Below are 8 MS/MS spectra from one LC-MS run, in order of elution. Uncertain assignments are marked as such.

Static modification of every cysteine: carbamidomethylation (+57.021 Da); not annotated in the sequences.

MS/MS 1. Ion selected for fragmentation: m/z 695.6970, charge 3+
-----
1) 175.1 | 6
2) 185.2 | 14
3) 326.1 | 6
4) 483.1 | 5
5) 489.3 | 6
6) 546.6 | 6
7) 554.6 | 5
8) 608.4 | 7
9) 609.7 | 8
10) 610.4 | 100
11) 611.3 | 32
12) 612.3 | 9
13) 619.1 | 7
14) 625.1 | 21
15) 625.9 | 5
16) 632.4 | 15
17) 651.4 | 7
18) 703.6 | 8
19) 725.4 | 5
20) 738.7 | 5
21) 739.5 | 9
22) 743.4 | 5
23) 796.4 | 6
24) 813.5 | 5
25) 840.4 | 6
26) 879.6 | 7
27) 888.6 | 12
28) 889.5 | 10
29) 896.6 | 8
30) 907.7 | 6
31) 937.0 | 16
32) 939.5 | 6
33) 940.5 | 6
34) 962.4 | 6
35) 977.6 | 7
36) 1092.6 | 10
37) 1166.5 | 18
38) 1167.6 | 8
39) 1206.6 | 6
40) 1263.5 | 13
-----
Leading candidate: IVPGGNAASLLDHDDPPQIR (fairly high, 90%); alternatively LVPGGNAASLLDHDDPPQIR (very low, 5%)
Chemical formula: C90H145N27O30
Residues the ladder does not order: I1-V2, G4-A8, S9-L11, P16-I19
Interpreted peaks (top candidate):
-----
1) 175.1 | 6 [y1+]
2) 185.2 | 14 [a2+]
3) 326.1 | 6 [none]
4) 483.1 | 5 [none]
5) 489.3 | 6 [y8++]
6) 546.6 | 6 [none]
7) 554.6 | 5 [none]
8) 608.4 | 7 [none]
9) 609.7 | 8 [none]
10) 610.4 | 100 [y5+]
11) 611.3 | 32 [y5+ isotope]
12) 612.3 | 9 [none]
13) 619.1 | 7 [none]
14) 625.1 | 21 [y18+++]
15) 625.9 | 5 [none]
16) 632.4 | 15 [none]
17) 651.4 | 7 [none]
18) 703.6 | 8 [y12++]
19) 725.4 | 5 [y6+]
20) 738.7 | 5 [none]
21) 739.5 | 9 [none]
22) 743.4 | 5 [none]
23) 796.4 | 6 [none]
24) 813.5 | 5 [none]
25) 840.4 | 6 [y7+]
26) 879.6 | 7 [y17-H2O++]
27) 888.6 | 12 [y17++]
28) 889.5 | 10 [none]
29) 896.6 | 8 [none]
30) 907.7 | 6 [none]
31) 937.0 | 16 [y18++]
32) 939.5 | 6 [none]
33) 940.5 | 6 [none]
34) 962.4 | 6 [none]
35) 977.6 | 7 [y8+]
36) 1092.6 | 10 [y9+]
37) 1166.5 | 18 [none]
38) 1167.6 | 8 [none]
39) 1206.6 | 6 [none]
40) 1263.5 | 13 [none]
-----

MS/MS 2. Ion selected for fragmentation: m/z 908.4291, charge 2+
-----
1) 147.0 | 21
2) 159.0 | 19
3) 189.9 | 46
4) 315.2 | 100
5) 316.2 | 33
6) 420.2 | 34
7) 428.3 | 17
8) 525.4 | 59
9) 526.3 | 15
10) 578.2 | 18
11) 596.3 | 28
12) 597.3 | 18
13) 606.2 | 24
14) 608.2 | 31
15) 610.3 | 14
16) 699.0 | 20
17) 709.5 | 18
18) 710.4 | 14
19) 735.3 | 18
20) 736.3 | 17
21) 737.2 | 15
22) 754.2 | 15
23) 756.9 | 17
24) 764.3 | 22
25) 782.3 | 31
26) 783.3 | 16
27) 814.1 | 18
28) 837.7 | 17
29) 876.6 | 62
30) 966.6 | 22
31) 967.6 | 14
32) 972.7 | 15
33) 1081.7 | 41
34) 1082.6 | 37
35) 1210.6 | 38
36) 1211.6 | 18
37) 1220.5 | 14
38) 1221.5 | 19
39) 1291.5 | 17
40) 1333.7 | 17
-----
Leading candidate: (+42.01)-M(+15.99)DDWEDEKIAPLPAK (high, 99%)
Chemical formula: C80H122N18O28S
Residues the ladder does not order: P13-A14
Interpreted peaks:
-----
1) 147.0 | 21 [y1+]
2) 159.0 | 19 [none]
3) 189.9 | 46 [b1+]
4) 315.2 | 100 [y3+]
5) 316.2 | 33 [none]
6) 420.2 | 34 [b3+]
7) 428.3 | 17 [y4+]
8) 525.4 | 59 [y5+]
9) 526.3 | 15 [y5+ isotope]
10) 578.2 | 18 [a4+]
11) 596.3 | 28 [y6+]
12) 597.3 | 18 [none]
13) 606.2 | 24 [b4+]
14) 608.2 | 31 [none]
15) 610.3 | 14 [none]
16) 699.0 | 20 [y12++]
17) 709.5 | 18 [y7+]
18) 710.4 | 14 [none]
19) 735.3 | 18 [b5+]
20) 736.3 | 17 [none]
21) 737.2 | 15 [none]
22) 754.2 | 15 [none]
23) 756.9 | 17 [y13++]
24) 764.3 | 22 [none]
25) 782.3 | 31 [none]
26) 783.3 | 16 [none]
27) 814.1 | 18 [y14++]
28) 837.7 | 17 [y8+]
29) 876.6 | 62 [none]
30) 966.6 | 22 [y9+]
31) 967.6 | 14 [y9+ isotope]
32) 972.7 | 15 [none]
33) 1081.7 | 41 [y10+]
34) 1082.6 | 37 [none]
35) 1210.6 | 38 [y11+]
36) 1211.6 | 18 [y11+ isotope]
37) 1220.5 | 14 [b9+]
38) 1221.5 | 19 [none]
39) 1291.5 | 17 [b10+]
40) 1333.7 | 17 [none]
-----

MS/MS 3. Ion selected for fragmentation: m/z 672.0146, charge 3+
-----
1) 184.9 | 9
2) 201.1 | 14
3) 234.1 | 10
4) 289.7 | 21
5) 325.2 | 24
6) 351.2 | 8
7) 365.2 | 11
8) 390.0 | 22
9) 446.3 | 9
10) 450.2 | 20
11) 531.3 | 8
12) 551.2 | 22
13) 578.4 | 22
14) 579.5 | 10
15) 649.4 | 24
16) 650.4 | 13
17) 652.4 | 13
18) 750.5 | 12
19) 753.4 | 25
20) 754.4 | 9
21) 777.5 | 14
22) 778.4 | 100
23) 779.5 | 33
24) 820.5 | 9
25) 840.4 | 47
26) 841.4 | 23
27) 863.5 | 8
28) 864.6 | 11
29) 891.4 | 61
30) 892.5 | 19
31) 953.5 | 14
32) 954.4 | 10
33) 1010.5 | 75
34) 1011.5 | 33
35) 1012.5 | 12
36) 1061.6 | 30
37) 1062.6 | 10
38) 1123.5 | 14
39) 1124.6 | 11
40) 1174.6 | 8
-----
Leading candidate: HAAAVQAELLGISTTGEMSK (high, 99%)
Chemical formula: C85H144N24O30S
Residues the ladder does not order: H1-A4, G16-E17, S19-K20
Interpreted peaks:
-----
1) 184.9 | 9 [none]
2) 201.1 | 14 [none]
3) 234.1 | 10 [y2+]
4) 289.7 | 21 [b6++]
5) 325.2 | 24 [b7++]
6) 351.2 | 8 [b4+]
7) 365.2 | 11 [y3+]
8) 390.0 | 22 [b8++]
9) 446.3 | 9 [b9++]
10) 450.2 | 20 [b5+]
11) 531.3 | 8 [b11++]
12) 551.2 | 22 [y5+]
13) 578.4 | 22 [b6+]
14) 579.5 | 10 [b6+ isotope]
15) 649.4 | 24 [b7+]
16) 650.4 | 13 [b7+ isotope]
17) 652.4 | 13 [y6+]
18) 750.5 | 12 [none]
19) 753.4 | 25 [y7+]
20) 754.4 | 9 [y7+ isotope]
21) 777.5 | 14 [none]
22) 778.4 | 100 [b8+]
23) 779.5 | 33 [b8+ isotope]
24) 820.5 | 9 [none]
25) 840.4 | 47 [y8+]
26) 841.4 | 23 [y8+ isotope]
27) 863.5 | 8 [a9+]
28) 864.6 | 11 [none]
29) 891.4 | 61 [b9+ or b18++]
30) 892.5 | 19 [none]
31) 953.5 | 14 [y9+]
32) 954.4 | 10 [y9+ isotope]
33) 1010.5 | 75 [y10+]
34) 1011.5 | 33 [y10+ isotope]
35) 1012.5 | 12 [none]
36) 1061.6 | 30 [b11+]
37) 1062.6 | 10 [b11+ isotope]
38) 1123.5 | 14 [y11+]
39) 1124.6 | 11 [y11+ isotope]
40) 1174.6 | 8 [b12+]
-----

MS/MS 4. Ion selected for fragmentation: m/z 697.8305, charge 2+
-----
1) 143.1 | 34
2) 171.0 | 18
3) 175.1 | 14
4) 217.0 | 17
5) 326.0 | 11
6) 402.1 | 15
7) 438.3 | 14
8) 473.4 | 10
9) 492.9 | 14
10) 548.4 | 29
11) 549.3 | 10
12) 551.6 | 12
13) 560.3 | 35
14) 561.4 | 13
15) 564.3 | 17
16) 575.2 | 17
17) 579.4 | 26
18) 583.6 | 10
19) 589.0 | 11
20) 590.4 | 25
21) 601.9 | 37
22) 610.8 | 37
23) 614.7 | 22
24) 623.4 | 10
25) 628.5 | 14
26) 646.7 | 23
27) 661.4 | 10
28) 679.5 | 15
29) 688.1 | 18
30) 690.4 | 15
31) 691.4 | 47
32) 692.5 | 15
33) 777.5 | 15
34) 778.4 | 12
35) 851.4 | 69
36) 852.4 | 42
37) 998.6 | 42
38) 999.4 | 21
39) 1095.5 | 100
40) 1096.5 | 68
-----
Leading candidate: GIEPFCMSAVQR (high, 99%)
Chemical formula: C59H95N17O18S2
Residues the ladder does not order: G1-I2, V10-Q11
Interpreted peaks:
-----
1) 143.1 | 34 [a2+]
2) 171.0 | 18 [b2+]
3) 175.1 | 14 [y1+]
4) 217.0 | 17 [none]
5) 326.0 | 11 [none]
6) 402.1 | 15 [y3+]
7) 438.3 | 14 [none]
8) 473.4 | 10 [y4+]
9) 492.9 | 14 [none]
10) 548.4 | 29 [y9++]
11) 549.3 | 10 [none]
12) 551.6 | 12 [none]
13) 560.3 | 35 [y5+]
14) 561.4 | 13 [y5+ isotope]
15) 564.3 | 17 [none]
16) 575.2 | 17 [none]
17) 579.4 | 26 [none]
18) 583.6 | 10 [none]
19) 589.0 | 11 [none]
20) 590.4 | 25 [none]
21) 601.9 | 37 [none]
22) 610.8 | 37 [none]
23) 614.7 | 22 [none]
24) 623.4 | 10 [none]
25) 628.5 | 14 [none]
26) 646.7 | 23 [none]
27) 661.4 | 10 [none]
28) 679.5 | 15 [none]
29) 688.1 | 18 [none]
30) 690.4 | 15 [none]
31) 691.4 | 47 [y6+]
32) 692.5 | 15 [y6+ isotope]
33) 777.5 | 15 [none]
34) 778.4 | 12 [none]
35) 851.4 | 69 [y7+]
36) 852.4 | 42 [y7+ isotope]
37) 998.6 | 42 [y8+]
38) 999.4 | 21 [y8+ isotope]
39) 1095.5 | 100 [y9+]
40) 1096.5 | 68 [y9+ isotope]
-----

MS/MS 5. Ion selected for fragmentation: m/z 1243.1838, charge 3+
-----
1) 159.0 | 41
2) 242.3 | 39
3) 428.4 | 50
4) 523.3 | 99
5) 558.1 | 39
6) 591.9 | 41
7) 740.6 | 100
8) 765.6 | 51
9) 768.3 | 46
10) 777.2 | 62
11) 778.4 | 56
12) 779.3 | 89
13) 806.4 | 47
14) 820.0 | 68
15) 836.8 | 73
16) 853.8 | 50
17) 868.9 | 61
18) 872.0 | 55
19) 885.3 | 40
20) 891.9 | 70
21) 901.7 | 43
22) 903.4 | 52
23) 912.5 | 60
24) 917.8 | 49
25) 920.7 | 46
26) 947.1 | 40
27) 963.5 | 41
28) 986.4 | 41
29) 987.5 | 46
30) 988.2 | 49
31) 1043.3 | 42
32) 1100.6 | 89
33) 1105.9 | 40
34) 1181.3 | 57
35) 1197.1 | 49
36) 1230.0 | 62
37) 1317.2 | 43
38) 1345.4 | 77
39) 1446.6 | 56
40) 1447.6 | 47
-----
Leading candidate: DQDQFAYHM(+15.99)SNAQTWTSAALTDENTCSDGFSGR (low, 60%)
Interpreted peaks:
-----
1) 159.0 | 41 [immonium W]
2) 242.3 | 39 [none]
3) 428.4 | 50 [none]
4) 523.3 | 99 [y5+]
5) 558.1 | 39 [none]
6) 591.9 | 41 [none]
7) 740.6 | 100 [none]
8) 765.6 | 51 [none]
9) 768.3 | 46 [none]
10) 777.2 | 62 [b13++]
11) 778.4 | 56 [none]
12) 779.3 | 89 [none]
13) 806.4 | 47 [none]
14) 820.0 | 68 [none]
15) 836.8 | 73 [none]
16) 853.8 | 50 [none]
17) 868.9 | 61 [none]
18) 872.0 | 55 [none]
19) 885.3 | 40 [y8+]
20) 891.9 | 70 [none]
21) 901.7 | 43 [none]
22) 903.4 | 52 [none]
23) 912.5 | 60 [none]
24) 917.8 | 49 [none]
25) 920.7 | 46 [b15++]
26) 947.1 | 40 [none]
27) 963.5 | 41 [none]
28) 986.4 | 41 [y9+]
29) 987.5 | 46 [b8-H2O+]
30) 988.2 | 49 [none]
31) 1043.3 | 42 [none]
32) 1100.6 | 89 [y10+]
33) 1105.9 | 40 [none]
34) 1181.3 | 57 [none]
35) 1197.1 | 49 [none]
36) 1230.0 | 62 [none]
37) 1317.2 | 43 [none]
38) 1345.4 | 77 [none]
39) 1446.6 | 56 [none]
40) 1447.6 | 47 [none]
-----

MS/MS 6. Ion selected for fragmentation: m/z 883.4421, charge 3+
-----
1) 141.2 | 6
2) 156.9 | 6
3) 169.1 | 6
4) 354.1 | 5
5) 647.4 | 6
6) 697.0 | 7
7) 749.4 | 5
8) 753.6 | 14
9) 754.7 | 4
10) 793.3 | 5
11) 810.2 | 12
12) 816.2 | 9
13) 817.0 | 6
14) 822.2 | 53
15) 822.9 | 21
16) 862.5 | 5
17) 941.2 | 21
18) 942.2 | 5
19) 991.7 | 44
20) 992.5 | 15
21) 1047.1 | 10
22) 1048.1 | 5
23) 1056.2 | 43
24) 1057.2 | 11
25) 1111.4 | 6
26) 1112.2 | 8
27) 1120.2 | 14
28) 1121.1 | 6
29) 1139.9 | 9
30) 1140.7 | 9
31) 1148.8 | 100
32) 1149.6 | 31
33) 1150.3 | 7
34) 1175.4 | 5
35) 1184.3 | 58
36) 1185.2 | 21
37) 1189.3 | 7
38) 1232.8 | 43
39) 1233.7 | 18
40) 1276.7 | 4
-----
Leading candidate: ALPAGQETDFILVSCTGSGVEANRR (fairly high, 90%)
Chemical formula: C111H182N34O39S
Residues the ladder does not order: A1-L2, D9-F10, S14-R25
Interpreted peaks:
-----
1) 141.2 | 6 [none]
2) 156.9 | 6 [none]
3) 169.1 | 6 [none]
4) 354.1 | 5 [none]
5) 647.4 | 6 [y12++]
6) 697.0 | 7 [y13++]
7) 749.4 | 5 [none]
8) 753.6 | 14 [y14++]
9) 754.7 | 4 [none]
10) 793.3 | 5 [none]
11) 810.2 | 12 [y15++]
12) 816.2 | 9 [y23-H2O+++]
13) 817.0 | 6 [none]
14) 822.2 | 53 [y23+++]
15) 822.9 | 21 [none]
16) 862.5 | 5 [none]
17) 941.2 | 21 [y17++]
18) 942.2 | 5 [none]
19) 991.7 | 44 [y18++]
20) 992.5 | 15 [none]
21) 1047.1 | 10 [y19-H2O++]
22) 1048.1 | 5 [none]
23) 1056.2 | 43 [y19++]
24) 1057.2 | 11 [none]
25) 1111.4 | 6 [none]
26) 1112.2 | 8 [none]
27) 1120.2 | 14 [y20++]
28) 1121.1 | 6 [none]
29) 1139.9 | 9 [y21-H2O++ or y21-NH3++]
30) 1140.7 | 9 [none]
31) 1148.8 | 100 [y21++]
32) 1149.6 | 31 [none]
33) 1150.3 | 7 [none]
34) 1175.4 | 5 [none]
35) 1184.3 | 58 [y22++]
36) 1185.2 | 21 [none]
37) 1189.3 | 7 [none]
38) 1232.8 | 43 [y23++]
39) 1233.7 | 18 [none]
40) 1276.7 | 4 [y12-NH3+]
-----

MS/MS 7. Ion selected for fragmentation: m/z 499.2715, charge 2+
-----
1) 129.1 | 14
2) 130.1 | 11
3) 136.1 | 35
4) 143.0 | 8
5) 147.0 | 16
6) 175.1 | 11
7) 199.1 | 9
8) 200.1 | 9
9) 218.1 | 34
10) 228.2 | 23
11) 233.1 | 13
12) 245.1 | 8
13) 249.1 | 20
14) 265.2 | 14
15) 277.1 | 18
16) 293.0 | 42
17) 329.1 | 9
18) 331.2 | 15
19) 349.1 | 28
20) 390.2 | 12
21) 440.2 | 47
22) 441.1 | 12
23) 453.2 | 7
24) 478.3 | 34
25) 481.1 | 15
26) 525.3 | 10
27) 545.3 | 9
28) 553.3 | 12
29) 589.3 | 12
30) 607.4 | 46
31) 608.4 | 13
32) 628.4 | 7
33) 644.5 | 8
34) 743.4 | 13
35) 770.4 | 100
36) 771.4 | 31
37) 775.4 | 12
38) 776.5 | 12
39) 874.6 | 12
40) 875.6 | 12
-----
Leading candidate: GGLYEFIAK (high, 99%)
Chemical formula: C48H72N10O13
Residues the ladder does not order: G1-L3
Interpreted peaks:
-----
1) 129.1 | 14 [y1-H2O+]
2) 130.1 | 11 [none]
3) 136.1 | 35 [immonium Y]
4) 143.0 | 8 [none]
5) 147.0 | 16 [y1+]
6) 175.1 | 11 [none]
7) 199.1 | 9 [none]
8) 200.1 | 9 [a3+ or y2-H2O+]
9) 218.1 | 34 [y2+]
10) 228.2 | 23 [b3+]
11) 233.1 | 13 [none]
12) 245.1 | 8 [none]
13) 249.1 | 20 [none]
14) 265.2 | 14 [none]
15) 277.1 | 18 [none]
16) 293.0 | 42 [none]
17) 329.1 | 9 [none]
18) 331.2 | 15 [y3+]
19) 349.1 | 28 [none]
20) 390.2 | 12 [none]
21) 440.2 | 47 [none]
22) 441.1 | 12 [none]
23) 453.2 | 7 [none]
24) 478.3 | 34 [y4+]
25) 481.1 | 15 [none]
26) 525.3 | 10 [none]
27) 545.3 | 9 [none]
28) 553.3 | 12 [none]
29) 589.3 | 12 [y5-H2O+]
30) 607.4 | 46 [y5+]
31) 608.4 | 13 [y5+ isotope]
32) 628.4 | 7 [none]
33) 644.5 | 8 [none]
34) 743.4 | 13 [none]
35) 770.4 | 100 [y6+]
36) 771.4 | 31 [y6+ isotope]
37) 775.4 | 12 [none]
38) 776.5 | 12 [none]
39) 874.6 | 12 [none]
40) 875.6 | 12 [none]
-----

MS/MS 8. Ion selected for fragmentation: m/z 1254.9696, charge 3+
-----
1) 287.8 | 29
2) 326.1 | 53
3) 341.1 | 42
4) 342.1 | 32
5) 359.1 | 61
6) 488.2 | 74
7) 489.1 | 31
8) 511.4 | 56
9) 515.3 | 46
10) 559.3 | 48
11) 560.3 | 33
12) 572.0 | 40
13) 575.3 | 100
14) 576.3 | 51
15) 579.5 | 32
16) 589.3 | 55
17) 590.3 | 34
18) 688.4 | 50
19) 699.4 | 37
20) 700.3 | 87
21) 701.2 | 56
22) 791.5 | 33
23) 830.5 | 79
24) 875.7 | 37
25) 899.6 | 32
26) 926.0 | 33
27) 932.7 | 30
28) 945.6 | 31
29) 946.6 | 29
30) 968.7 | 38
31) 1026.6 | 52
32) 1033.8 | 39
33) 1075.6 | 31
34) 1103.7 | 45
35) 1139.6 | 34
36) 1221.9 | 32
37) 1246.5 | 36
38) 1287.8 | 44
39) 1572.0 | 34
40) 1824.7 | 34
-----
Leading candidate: (+42.01)-GSTAETQLTPVQVTDDEAALFAMQLASASVLPM(+15.99)ALK (fairly high, 90%)
Chemical formula: C163H268N40O57S2
Residues the ladder does not order: G1-A4, Q7-L8, T9-L25, A26-S27, A28-V30, P32-K36
Interpreted peaks:
-----
1) 287.8 | 29 [y5++]
2) 326.1 | 53 [none]
3) 341.1 | 42 [b4-H2O+]
4) 342.1 | 32 [none]
5) 359.1 | 61 [b4+]
6) 488.2 | 74 [b5+]
7) 489.1 | 31 [b5+ isotope]
8) 511.4 | 56 [none]
9) 515.3 | 46 [none]
10) 559.3 | 48 [none]
11) 560.3 | 33 [none]
12) 572.0 | 40 [none]
13) 575.3 | 100 [y5+]
14) 576.3 | 51 [y5+ isotope]
15) 579.5 | 32 [none]
16) 589.3 | 55 [b6+]
17) 590.3 | 34 [none]
18) 688.4 | 50 [y6+]
19) 699.4 | 37 [none]
20) 700.3 | 87 [b7-NH3+]
21) 701.2 | 56 [none]
22) 791.5 | 33 [none]
23) 830.5 | 79 [b8+]
24) 875.7 | 37 [none]
25) 899.6 | 32 [none]
26) 926.0 | 33 [none]
27) 932.7 | 30 [none]
28) 945.6 | 31 [y9+]
29) 946.6 | 29 [none]
30) 968.7 | 38 [none]
31) 1026.6 | 52 [b20-H2O++]
32) 1033.8 | 39 [none]
33) 1075.6 | 31 [none]
34) 1103.7 | 45 [y11+]
35) 1139.6 | 34 [none]
36) 1221.9 | 32 [none]
37) 1246.5 | 36 [none]
38) 1287.8 | 44 [none]
39) 1572.0 | 34 [none]
40) 1824.7 | 34 [none]
-----

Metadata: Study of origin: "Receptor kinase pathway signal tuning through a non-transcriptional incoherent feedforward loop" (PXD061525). Taxon: Arabidopsis thaliana. Recorded for this sample: treatment: CLE45 peptide; material: roots; dose: 20 nM; time: 3 h treatment; extract: anti-GFP immunoprecipitate, gel lane 15-250 kDa. The digest was prepared with trypsin. The instrument in this experiment was Orbitrap Fusion. Fragment m/z values are accurate only to about 0.5.